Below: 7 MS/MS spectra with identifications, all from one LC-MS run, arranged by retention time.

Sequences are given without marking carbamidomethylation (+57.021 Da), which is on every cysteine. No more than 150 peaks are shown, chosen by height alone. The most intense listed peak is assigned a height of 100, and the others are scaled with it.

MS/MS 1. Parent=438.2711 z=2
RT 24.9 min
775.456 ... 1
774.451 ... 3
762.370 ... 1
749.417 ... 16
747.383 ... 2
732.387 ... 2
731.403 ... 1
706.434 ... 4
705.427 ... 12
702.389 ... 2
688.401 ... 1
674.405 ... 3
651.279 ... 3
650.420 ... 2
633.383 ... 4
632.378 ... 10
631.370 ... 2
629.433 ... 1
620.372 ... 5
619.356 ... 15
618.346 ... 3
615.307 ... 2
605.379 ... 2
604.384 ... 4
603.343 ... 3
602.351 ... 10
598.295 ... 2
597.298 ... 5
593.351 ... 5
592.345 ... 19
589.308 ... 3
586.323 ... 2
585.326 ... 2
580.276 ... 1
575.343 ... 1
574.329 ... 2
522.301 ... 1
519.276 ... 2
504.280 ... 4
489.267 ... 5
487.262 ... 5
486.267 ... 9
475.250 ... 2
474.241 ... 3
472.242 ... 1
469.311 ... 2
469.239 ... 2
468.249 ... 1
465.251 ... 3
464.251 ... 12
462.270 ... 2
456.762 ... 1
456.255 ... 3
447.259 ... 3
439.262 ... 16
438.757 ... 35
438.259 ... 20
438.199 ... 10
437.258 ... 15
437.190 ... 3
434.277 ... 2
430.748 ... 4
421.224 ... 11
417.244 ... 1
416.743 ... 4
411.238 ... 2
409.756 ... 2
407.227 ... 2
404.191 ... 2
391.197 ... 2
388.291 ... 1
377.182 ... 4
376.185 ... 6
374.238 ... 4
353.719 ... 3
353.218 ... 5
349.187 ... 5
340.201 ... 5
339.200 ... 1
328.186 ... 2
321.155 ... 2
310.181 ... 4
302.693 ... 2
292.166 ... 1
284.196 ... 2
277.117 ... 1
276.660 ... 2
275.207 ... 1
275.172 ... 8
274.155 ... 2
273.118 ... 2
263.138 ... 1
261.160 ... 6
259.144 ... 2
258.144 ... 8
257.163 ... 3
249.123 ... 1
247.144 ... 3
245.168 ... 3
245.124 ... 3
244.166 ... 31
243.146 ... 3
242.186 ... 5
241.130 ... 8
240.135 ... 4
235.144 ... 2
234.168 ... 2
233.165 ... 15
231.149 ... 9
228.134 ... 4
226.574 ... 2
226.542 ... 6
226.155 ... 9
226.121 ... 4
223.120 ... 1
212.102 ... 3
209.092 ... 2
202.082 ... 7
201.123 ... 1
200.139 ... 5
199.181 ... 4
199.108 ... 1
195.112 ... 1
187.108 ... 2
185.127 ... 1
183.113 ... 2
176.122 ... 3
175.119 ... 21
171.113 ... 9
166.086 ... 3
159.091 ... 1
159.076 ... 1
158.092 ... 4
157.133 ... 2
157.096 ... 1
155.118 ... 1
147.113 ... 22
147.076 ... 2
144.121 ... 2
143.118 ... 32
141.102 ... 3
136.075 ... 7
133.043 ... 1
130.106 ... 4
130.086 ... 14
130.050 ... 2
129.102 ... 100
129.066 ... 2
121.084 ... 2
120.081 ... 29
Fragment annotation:
129.10: y1-H2O
143.12: a2
244.17: y2
147.11: y1
592.35: y5
130.09: y1-NH3
464.25: y4
705.43: y6
632.38: b6
171.11: b2
226.16: b5-H2O²⁺
136.08: Y immonium
353.22: y6²⁺
593.35: y5 13C
349.19: int(KGY)
130.11: y1-H2O 13C
706.43: y6 13C
633.38: b6 13C
604.38: a6
245.17: y2 13C
353.72: y6²⁺ 13C
465.25: y4 13C
144.12: a2 13C
469.31: b5
407.23: y3
462.27: int(IKGY)
409.76: y7²⁺
284.20: b3
688.40: y6-NH3
Leading candidate: GLIKGYPK
Confidence: very high, 99%
Probably mixed in: KFLDVQK (2+, m/z 439.26): y2 275.17, y3 374.24, y4 489.27, b4 504.28, y5 602.35, b6 731.40, y6 749.42

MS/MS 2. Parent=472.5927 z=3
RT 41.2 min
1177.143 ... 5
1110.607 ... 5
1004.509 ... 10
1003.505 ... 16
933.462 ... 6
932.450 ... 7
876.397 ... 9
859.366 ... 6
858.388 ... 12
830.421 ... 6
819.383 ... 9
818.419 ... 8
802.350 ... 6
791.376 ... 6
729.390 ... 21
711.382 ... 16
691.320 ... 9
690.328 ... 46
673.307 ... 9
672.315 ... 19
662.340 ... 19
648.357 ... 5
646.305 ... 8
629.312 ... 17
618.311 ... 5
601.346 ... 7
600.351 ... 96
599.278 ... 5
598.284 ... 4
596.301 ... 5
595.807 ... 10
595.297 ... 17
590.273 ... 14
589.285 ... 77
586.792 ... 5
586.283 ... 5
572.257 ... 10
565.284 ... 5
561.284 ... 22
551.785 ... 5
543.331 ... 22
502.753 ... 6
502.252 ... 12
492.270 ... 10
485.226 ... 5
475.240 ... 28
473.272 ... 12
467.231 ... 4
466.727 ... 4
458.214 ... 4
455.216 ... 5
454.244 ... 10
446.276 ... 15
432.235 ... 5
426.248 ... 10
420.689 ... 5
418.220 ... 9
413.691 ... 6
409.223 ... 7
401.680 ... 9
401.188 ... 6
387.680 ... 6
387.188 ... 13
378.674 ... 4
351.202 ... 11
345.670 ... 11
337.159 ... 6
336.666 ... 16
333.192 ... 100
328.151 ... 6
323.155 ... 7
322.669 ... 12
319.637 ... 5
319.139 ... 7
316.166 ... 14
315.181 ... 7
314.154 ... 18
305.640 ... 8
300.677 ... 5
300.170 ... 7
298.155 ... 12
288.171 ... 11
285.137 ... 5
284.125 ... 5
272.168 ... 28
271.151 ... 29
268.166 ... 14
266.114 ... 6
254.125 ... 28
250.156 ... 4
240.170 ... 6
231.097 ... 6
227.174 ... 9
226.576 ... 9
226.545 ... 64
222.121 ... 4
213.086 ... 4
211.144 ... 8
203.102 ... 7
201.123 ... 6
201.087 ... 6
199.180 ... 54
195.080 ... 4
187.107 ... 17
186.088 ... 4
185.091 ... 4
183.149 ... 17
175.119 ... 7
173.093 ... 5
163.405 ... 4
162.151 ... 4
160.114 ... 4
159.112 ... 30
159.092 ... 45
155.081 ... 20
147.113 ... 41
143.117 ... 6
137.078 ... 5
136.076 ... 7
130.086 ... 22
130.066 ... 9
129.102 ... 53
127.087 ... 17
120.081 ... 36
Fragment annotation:
199.18: a2
690.33: y5
159.09: W immonium
561.28: y4
672.32: y5-H2O
595.30: y10²⁺
1003.51: y8
336.67: y5-H2O²⁺
502.25: y8²⁺
345.67: y5²⁺
1004.51: y8 13C
673.31: y5-NH3
227.17: b2
818.42: y6
932.45: y7
175.12: y1
502.75: y8²⁺ 13C
933.46: y7 13C
551.79: y9²⁺
432.24: y3
586.79: y10-NH3²⁺
466.73: y7²⁺
458.21: y7-NH3²⁺
467.23: y7²⁺ 13C
Leading candidate: LISVANKEEWAR
Confidence: very high, 99%
Probably mixed in: NRFGNTEGPIWK (3+, m/z 473.58): y1 147.11, b2 271.15, y2 333.19, b3 418.22, y3 446.28, b4 475.24, y4 543.33, b5 589.29, y5 600.35, y6 729.39, b8 876.40

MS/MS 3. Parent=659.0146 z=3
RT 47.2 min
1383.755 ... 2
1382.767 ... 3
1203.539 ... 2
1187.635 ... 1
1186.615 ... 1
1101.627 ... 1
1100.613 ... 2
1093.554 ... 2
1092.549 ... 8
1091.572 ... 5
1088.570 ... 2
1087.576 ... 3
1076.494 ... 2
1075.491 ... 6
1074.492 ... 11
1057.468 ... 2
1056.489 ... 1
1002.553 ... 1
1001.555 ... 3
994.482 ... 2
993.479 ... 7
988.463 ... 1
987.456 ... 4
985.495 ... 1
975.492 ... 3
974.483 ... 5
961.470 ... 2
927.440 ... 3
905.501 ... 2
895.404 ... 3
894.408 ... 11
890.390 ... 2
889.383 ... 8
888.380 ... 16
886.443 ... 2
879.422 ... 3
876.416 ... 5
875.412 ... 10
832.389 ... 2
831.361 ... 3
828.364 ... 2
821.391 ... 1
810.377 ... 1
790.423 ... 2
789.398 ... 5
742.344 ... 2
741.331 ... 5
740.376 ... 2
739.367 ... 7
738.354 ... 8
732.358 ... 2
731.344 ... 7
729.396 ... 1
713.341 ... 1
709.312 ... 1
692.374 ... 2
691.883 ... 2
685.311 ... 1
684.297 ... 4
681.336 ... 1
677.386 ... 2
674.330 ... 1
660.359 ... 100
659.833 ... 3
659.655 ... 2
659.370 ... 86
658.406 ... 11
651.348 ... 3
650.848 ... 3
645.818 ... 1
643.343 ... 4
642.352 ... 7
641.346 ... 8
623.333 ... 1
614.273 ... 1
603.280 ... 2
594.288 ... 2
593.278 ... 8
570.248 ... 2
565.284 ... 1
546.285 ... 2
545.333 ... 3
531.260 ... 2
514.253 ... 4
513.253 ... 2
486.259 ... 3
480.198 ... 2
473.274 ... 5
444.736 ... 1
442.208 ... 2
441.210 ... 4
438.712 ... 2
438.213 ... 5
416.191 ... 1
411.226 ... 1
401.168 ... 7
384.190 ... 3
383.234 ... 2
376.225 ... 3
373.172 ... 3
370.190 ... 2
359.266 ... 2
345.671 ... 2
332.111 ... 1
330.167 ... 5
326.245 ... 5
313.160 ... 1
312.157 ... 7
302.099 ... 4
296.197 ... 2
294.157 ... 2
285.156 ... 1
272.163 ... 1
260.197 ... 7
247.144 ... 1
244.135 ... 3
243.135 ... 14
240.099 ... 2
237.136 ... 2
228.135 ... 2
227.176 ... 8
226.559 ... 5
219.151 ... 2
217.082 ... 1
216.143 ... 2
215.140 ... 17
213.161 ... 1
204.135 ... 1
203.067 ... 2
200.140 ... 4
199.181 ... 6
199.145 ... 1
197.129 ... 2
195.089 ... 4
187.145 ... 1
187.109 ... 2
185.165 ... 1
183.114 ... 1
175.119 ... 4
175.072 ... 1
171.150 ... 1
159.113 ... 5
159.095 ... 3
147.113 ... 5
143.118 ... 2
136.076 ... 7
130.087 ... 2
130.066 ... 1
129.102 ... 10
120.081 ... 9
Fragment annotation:
875.41: y8
120.08: F immonium
738.35: y7
593.28: b6
438.21: y8²⁺
789.40: b8
974.48: y9
876.42: y8 13C
195.09: b2
175.12: y1
643.34: y12²⁺
1382.77: y13
1087.58: y10
975.49: y9 13C
1001.56: b10
438.71: y8²⁺ 13C
345.67: b7²⁺
1088.57: y10 13C
1100.61: b11
691.88: y13²⁺
296.20: int(PVV)
480.20: b5
294.16: int(VHG)
1186.62: y11
681.34: y6
565.28: a6
285.16: int(GNI)
1002.55: b10 13C
444.74: b9²⁺
Leading candidate: HGNGNIPVVLVHGNFASSR
Confidence: very high, 99%
Probably mixed in: IIVVYGAGGQADR (2+, m/z 659.86): b2 227.18, b3 326.25, y8 731.34, y9 894.41, y10 993.48, y11 1092.55

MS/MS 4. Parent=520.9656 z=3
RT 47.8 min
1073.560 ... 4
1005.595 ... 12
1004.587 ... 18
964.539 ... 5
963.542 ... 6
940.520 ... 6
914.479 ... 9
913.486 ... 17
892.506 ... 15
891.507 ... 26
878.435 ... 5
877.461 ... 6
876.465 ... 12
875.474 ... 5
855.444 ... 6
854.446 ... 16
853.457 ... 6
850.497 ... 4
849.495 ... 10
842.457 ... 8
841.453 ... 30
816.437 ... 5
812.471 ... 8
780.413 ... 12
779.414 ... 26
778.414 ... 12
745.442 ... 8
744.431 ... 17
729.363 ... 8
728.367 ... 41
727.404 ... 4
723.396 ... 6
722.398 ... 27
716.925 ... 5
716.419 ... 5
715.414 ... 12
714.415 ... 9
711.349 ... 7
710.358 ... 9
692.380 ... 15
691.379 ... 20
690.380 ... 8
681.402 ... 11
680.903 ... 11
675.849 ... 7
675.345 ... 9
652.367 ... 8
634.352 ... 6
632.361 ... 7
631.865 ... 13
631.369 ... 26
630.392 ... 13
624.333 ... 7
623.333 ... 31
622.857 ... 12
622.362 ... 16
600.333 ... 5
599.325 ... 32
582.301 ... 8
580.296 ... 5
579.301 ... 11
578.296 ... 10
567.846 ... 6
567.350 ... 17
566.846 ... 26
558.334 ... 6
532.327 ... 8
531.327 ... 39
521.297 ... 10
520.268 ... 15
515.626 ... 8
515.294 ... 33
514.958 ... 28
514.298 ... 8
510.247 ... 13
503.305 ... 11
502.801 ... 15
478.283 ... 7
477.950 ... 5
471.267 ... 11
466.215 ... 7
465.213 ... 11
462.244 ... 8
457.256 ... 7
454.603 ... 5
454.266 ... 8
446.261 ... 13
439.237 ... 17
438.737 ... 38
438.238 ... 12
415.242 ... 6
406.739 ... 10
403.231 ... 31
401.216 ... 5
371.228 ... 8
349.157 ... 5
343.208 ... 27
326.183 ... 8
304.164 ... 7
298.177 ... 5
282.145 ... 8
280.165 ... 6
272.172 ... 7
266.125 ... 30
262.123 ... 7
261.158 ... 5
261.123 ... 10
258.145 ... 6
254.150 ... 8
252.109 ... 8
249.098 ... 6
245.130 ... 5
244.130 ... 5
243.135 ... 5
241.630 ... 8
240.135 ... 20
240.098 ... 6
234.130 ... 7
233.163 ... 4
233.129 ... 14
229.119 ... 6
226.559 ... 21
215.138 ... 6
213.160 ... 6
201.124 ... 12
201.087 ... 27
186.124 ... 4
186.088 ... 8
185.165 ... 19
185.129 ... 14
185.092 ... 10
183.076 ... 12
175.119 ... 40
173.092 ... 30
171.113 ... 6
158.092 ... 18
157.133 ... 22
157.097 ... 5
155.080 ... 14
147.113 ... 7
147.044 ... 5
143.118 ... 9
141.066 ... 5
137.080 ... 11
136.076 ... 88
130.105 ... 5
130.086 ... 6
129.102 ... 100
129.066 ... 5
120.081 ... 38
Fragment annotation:
175.12: y1
531.33: y4
120.08: F immonium
515.29: p-NH3³⁺
403.23: y3
173.09: a2
514.96: p-H2O³⁺
201.09: b2
891.51: y7
631.37: y10²⁺
566.85: y9²⁺
1004.59: y8
158.09: y1-NH3
744.43: y6
567.35: y9²⁺ 13C
913.49: b8-H2O
622.36: y10-H2O²⁺
502.80: y8²⁺
892.51: y7 13C
631.87: y10²⁺ 13C
446.26: y7²⁺
630.39: y5
1005.60: y8 13C
183.08: b2-H2O
503.31: y8²⁺ 13C
680.90: y11²⁺
681.40: y11²⁺ 13C
515.63: p-NH3³⁺ 13C
282.15: b3-H2O
652.37: b6-H2O
532.33: y4 13C
514.30: y4-NH3
371.23: int(EKL)
304.16: y2
632.36: y10²⁺ 13C2
478.28: y12³⁺ 13C
558.33: y9-NH3²⁺
567.85: y9²⁺ 13C2
477.95: y12³⁺
727.40: y6-NH3
Leading candidate: EAVEKLFNVKVER
Confidence: high, 90%
Probably mixed in: HQPFLVIEQQPAR (3+, m/z 521.62): b2 266.13, y3 343.21, y4 471.27, b4 510.25, y5 599.33, b5 623.33, b6 722.40, y6 728.37, y7 841.45, y8 940.52

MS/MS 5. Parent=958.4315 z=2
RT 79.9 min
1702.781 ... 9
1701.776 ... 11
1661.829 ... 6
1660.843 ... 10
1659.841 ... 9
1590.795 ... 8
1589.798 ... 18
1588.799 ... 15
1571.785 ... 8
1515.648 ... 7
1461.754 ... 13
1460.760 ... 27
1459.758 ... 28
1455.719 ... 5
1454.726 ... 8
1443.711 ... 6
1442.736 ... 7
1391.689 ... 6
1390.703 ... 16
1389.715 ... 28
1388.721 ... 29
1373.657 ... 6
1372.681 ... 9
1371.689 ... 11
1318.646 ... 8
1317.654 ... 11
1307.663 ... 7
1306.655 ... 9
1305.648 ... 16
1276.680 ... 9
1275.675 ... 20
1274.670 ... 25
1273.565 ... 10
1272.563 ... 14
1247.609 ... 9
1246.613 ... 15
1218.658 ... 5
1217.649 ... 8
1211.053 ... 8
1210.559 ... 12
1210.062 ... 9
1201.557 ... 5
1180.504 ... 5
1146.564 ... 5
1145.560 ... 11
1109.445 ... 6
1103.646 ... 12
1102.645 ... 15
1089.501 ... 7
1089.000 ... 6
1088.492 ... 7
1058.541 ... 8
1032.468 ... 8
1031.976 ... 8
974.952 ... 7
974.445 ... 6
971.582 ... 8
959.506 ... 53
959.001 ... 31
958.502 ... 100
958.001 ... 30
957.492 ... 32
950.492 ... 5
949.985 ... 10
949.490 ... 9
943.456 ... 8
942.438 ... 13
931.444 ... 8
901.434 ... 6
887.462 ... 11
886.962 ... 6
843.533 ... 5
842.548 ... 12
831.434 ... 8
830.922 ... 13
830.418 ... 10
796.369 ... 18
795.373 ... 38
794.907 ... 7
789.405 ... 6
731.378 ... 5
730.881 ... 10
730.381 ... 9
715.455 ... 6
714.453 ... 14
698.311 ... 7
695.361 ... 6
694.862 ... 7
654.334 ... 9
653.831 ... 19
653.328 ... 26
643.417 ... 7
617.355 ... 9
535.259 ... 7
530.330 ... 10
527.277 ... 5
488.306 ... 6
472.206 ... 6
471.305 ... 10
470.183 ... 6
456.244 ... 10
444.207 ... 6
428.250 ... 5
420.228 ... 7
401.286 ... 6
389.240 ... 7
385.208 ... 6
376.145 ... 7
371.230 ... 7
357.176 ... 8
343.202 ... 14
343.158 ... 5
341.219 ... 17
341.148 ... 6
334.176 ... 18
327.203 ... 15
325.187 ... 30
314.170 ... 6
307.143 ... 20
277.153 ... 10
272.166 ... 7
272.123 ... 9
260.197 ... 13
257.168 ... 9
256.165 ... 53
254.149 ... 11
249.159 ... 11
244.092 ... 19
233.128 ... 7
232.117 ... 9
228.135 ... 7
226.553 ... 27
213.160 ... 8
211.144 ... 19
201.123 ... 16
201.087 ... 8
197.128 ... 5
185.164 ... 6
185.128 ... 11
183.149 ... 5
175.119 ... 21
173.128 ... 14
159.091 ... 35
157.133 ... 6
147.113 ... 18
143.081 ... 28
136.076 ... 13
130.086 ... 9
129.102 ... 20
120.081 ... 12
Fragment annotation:
795.37: y6
159.09: W immonium
129.10: y1-H2O
307.14: y2
147.11: y1
1272.56: y10
136.08: Y immonium
942.44: y7
120.08: F immonium
1273.57: y10 13C
130.09: y1-NH3
535.26: y4
698.31: y5
1515.65: y12
420.23: y3
197.13: b2-H2O
Leading candidate: LTWNESNEFPYDICK
Confidence: very high, 99%
Probably mixed in: AALAEANGDMEKAIEILR (2+, m/z 958.00): b2 143.08, y1 175.12, b3 256.17, b4 327.20, y3 401.29, b5 456.24, y4 530.33, y5 643.42, y6 714.45, y7 842.55, b12 1201.56, y10 1217.65, y11 1274.67, y12 1388.72, y13 1459.76, y14 1588.80, y15 1659.84

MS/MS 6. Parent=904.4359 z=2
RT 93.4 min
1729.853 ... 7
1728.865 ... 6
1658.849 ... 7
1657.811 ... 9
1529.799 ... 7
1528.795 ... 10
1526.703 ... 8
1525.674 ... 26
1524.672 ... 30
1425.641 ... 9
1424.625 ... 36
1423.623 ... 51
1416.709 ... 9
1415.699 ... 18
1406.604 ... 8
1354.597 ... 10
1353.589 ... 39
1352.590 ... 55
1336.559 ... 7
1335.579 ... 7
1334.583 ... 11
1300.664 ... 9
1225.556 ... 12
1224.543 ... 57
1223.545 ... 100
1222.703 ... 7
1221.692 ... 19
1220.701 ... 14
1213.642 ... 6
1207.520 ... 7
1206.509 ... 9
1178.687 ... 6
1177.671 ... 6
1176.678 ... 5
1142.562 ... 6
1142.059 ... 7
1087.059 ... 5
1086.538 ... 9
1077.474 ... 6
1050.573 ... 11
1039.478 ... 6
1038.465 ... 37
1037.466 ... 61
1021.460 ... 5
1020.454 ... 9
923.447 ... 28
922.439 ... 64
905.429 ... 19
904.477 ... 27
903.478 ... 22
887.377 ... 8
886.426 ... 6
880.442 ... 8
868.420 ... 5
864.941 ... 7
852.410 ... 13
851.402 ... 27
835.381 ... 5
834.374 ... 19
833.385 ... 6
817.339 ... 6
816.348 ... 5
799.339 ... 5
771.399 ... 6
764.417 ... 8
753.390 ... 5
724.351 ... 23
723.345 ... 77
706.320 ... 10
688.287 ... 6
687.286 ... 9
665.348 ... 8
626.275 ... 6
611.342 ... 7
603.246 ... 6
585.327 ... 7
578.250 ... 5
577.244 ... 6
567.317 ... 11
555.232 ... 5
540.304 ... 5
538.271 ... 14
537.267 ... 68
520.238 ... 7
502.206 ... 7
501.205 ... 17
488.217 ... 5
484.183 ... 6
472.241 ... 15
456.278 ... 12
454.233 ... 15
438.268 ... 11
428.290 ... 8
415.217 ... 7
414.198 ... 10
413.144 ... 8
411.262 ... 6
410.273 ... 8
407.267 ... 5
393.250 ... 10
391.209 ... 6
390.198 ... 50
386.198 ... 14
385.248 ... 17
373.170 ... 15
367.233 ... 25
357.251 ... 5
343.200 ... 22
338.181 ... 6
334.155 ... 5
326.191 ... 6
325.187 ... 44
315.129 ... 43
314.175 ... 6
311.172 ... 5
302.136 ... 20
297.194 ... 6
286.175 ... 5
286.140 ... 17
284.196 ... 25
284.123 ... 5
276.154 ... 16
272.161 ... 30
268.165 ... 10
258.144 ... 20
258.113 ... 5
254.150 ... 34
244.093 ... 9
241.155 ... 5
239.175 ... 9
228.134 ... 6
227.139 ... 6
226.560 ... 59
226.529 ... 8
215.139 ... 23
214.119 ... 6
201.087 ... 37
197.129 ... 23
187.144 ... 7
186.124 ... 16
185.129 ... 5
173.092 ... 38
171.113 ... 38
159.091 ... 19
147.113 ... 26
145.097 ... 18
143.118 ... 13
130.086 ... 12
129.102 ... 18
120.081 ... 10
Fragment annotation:
1223.55: y9
723.35: y5
537.27: y4
922.44: y7
1037.47: y8
1224.54: y9 13C
1352.59: y10
1423.62: y11
390.20: y3
315.13: int(DAQ)
1353.59: y10 13C
173.09: int(TA)
171.11: b2
201.09: int(AE)
1038.47: y8 13C
1424.63: y11 13C
254.15: int(GLT-H2O)
272.16: int(GLT)
1524.67: y12
923.45: y7 13C
851.40: y6
1525.67: y12 13C
147.11: y1
284.20: b3
367.23: b4-H2O
215.14: int(LT)
724.35: y5 13C
197.13: int(LT-H2O)
302.14: int(TAE)
258.14: y2-H2O
834.37: y6-NH3
159.09: W immonium
145.10: int(TA-CO)
129.10: y1-H2O
385.25: b4
501.21: int(WDAQ)
276.15: y2
373.17: y3-NH3
538.27: y4 13C
852.41: y6 13C
143.12: a2
130.09: y1-NH3
1225.56: y9 13C2
456.28: b5
438.27: b5-H2O
567.32: b6-H2O
1334.58: y10-H2O
120.08: F immonium
268.17: int(LTA-H2O)
706.32: y5-NH3
1354.60: y10 13C2
1206.51: y9-NH3
244.09: int(NE)
1406.60: y11-NH3
187.14: int(LT-CO)
1335.58: y10-H2O 13C
585.33: b6
520.24: y4-NH3
1207.52: y9-NH3 13C
415.22: int(LTAE)
502.21: int(WDAQ) 13C
833.39: y6-H2O
886.43: b8
771.40: b7
284.12: int(TAE-H2O)
835.38: y6-NH3 13C
868.42: b8-H2O
286.18: int(LTA)
334.16: int(WF)
357.25: a4
488.22: int(TAEW)
753.39: b7-H2O
Leading candidate: LGLTAEWDAQWFNEK
Confidence: very high, 99%

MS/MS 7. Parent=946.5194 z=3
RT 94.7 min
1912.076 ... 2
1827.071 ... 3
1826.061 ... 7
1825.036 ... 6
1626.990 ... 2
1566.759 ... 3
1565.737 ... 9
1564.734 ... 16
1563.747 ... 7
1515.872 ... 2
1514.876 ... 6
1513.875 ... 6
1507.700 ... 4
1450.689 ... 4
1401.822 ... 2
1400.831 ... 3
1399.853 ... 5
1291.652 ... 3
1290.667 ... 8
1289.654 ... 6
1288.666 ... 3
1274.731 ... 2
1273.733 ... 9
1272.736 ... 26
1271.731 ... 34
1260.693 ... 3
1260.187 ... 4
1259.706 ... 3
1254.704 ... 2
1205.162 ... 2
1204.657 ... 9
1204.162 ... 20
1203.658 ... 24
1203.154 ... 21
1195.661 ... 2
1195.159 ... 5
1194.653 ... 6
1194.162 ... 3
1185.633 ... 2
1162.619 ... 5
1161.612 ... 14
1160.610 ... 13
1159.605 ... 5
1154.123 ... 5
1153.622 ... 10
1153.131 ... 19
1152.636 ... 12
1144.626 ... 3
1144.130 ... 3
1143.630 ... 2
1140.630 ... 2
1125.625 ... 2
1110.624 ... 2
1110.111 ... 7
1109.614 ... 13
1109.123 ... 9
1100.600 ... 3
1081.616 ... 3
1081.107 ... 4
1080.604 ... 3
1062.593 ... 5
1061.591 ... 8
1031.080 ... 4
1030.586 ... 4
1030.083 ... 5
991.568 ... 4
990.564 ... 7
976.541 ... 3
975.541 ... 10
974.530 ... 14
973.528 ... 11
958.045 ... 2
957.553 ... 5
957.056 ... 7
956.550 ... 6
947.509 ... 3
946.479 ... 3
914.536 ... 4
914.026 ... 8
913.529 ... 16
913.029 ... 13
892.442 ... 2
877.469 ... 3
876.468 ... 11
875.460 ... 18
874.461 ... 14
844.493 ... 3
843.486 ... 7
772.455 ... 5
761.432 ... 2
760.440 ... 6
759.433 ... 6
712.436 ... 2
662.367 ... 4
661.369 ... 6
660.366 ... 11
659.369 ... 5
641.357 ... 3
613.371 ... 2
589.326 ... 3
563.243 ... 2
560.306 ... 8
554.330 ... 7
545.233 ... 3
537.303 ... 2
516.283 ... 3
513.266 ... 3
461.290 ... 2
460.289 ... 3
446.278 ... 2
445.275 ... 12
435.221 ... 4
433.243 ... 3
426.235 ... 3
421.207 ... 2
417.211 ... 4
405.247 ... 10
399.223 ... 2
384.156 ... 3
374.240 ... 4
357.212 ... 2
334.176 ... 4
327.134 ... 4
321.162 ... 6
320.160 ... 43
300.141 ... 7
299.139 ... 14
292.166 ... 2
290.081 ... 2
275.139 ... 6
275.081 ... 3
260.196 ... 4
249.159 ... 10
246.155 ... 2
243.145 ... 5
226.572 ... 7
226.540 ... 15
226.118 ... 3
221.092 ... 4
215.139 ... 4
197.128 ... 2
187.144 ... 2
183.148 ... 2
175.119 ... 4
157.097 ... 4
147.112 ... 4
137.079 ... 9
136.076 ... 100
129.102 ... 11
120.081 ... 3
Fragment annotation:
136.08: Y immonium
320.16: b3
1271.73: y12
1272.74: y12 13C
1203.66: y23²⁺ 13C
1203.15: y23²⁺
1204.16: y23²⁺ 13C2
1153.13: y22²⁺ 13C
913.53: y17²⁺ 13C
913.03: y17²⁺
1152.64: y22²⁺
445.28: y4
973.53: y9-NH3
129.10: a2
405.25: a4
137.08: Y immonium 13C
1109.12: y21²⁺
1273.73: y12 13C2
1204.66: y23²⁺ 13C3
914.03: y17²⁺ 13C2
560.31: y5
1061.59: y10
957.06: y18²⁺ 13C
843.49: y8
554.33: int(PTLNK)
990.56: y9
1513.88: y14
1194.65: y23-NH3²⁺
1825.04: y17
321.16: b3 13C
1514.88: y14 13C
956.55: y18²⁺
659.37: y6
957.55: y18²⁺ 13C2
1195.16: y23-NH3²⁺ 13C
772.46: y7
1030.08: y19²⁺
243.15: int(NK)
1062.59: y10 13C
221.09: int(GY)
147.11: y1
157.10: b2
1030.59: y19²⁺ 13C
374.24: y3
1031.08: y19²⁺ 13C2
991.57: y9 13C
435.22: int(GYIT)
334.18: int(GYI)
215.14: int(IT)
1081.11: y20²⁺ 13C
260.20: y2
914.54: y17²⁺ 13C3
641.36: y6-H2O
1080.60: y20²⁺
426.24: int(PTLN)
1259.71: y24²⁺
120.08: F immonium
1081.62: y20²⁺ 13C2
433.24: b4
1144.13: y22-H2O²⁺ 13C
1194.16: y23-H2O²⁺
844.49: y8 13C
516.28: b5-H2O
1100.60: y21-NH3²⁺
1144.63: y22-H2O²⁺ 13C2
1195.66: y23-NH3²⁺ 13C2
357.21: y3-NH3
197.13: int(IT-H2O)
1515.87: y14 13C2
1274.73: y12 13C3
1912.08: y18
187.14: int(IT-CO)
613.37: int(PIAFAL)
1143.63: y22-H2O²⁺
446.28: y4 13C
399.22: int(SPTL)
1254.70: y12-NH3
292.17: a3
Leading candidate: VGYITSGTFSPTLNKPIAFALVDANIK
Confidence: very high, 99%
Probably mixed in: YYGGCEWVDVAETLAR (2+, m/z 944.93): y1 175.12, y2 246.16, b2 327.13, b3 384.16, y4 460.29, y5 589.33, y6 660.37, y7 759.43, y8 874.46, y10 1159.61

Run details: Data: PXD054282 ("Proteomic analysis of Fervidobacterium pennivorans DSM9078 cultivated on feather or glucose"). In terms of species, the sample is from Fervidobacterium pennivorans DSM 9078. Proteins were extracted by bead-beating, briefly run into SDS-PAGE as a single band, alkylated and digested with trypsin. Peptides were analysed on an Orbitrap Exploris 480 in data-dependent mode and quantified by spectral counting. Sample details: strain: DSM 9078; genome: CP003260. Enzyme: trypsin. Instrument: Orbitrap Exploris 480.